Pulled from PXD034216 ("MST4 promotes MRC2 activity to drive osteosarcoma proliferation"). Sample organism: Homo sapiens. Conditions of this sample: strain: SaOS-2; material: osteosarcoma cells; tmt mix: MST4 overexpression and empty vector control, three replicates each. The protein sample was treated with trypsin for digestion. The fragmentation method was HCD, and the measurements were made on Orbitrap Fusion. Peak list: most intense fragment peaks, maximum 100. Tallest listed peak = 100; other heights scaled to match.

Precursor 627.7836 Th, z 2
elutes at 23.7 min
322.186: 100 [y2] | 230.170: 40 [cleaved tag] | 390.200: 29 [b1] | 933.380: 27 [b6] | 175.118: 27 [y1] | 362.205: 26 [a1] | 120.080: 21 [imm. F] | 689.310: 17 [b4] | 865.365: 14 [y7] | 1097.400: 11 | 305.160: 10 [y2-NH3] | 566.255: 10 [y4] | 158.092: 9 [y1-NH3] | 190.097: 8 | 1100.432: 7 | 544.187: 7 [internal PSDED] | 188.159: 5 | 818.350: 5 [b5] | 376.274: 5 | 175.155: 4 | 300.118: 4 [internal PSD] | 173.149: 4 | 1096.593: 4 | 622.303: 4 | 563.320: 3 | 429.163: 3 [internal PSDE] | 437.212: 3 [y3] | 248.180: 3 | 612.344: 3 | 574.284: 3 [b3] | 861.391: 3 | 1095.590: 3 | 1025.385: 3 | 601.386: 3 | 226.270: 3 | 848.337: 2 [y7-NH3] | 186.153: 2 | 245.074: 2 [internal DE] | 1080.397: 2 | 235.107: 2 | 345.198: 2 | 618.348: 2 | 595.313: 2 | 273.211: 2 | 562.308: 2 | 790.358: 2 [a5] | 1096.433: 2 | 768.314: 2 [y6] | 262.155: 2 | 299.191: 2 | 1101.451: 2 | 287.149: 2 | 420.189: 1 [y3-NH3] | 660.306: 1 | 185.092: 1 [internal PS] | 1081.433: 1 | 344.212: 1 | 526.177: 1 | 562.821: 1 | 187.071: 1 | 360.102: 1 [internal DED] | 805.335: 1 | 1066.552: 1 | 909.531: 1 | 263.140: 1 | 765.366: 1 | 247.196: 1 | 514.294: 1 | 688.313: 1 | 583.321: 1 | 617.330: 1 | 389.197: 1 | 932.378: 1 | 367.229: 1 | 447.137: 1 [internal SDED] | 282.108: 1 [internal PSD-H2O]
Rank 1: (+229.16)-C(+57.02)PSDEDFR (99%)
Elemental formula: C49[13C]4H80N13[15N]O19S | Matched intensity: 75% | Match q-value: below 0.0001 | Source protein: RNA-binding protein 12B (RBM12B, Q8IXT5) | Location: 837-844 | Stretches of unproven order: none